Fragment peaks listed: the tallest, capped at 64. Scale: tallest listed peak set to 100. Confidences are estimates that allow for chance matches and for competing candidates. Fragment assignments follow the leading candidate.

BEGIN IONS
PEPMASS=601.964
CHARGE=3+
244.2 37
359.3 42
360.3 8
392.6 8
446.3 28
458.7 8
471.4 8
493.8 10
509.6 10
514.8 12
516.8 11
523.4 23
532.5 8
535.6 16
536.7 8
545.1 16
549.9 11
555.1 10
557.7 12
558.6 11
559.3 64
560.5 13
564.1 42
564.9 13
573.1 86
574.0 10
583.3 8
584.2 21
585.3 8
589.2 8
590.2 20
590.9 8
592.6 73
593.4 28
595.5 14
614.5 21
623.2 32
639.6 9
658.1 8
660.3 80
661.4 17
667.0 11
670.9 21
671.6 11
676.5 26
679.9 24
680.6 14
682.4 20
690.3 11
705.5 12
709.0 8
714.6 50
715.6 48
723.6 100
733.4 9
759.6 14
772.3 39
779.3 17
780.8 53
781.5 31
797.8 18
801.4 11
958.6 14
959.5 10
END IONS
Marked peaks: 244.2 [y2], 359.3 [y3], 360.3 [y3 isotope], 446.3 [y4], 458.7 [b8 2+], 523.4 [b9 2+ or b5-H2O], 559.3 [y5], 573.1 [b10 2+], 614.5 [b11-H2O 2+], 623.2 [b11 2+], 660.3 [y6], 661.4 [y6 isotope], 679.9 [b12 2+], 714.6 [b13-H2O 2+], 723.6 [b13 2+], 759.6 [y7], 780.8 [b14 2+], 801.4 [b7 or y14 2+]
Peptide matches:
#1 TTHSNLFDEVTISDPK: almost certain
Calculated monoisotopic mass: 1802.8687 Da
Explained intensity: 48%
Cleavages seen: 7 of 15
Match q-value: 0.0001
Measured neutral mass: 1802.870 Da
Stretches of unproven order: T1-D8, P15-K16

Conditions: The study's record names Bathymodiolus thermophilus and Bathymodiolus azoricus. Sample conditions: material: gill tissue. Proteolysis was carried out with trypsin. Fragment m/z values are accurate only to about 0.5.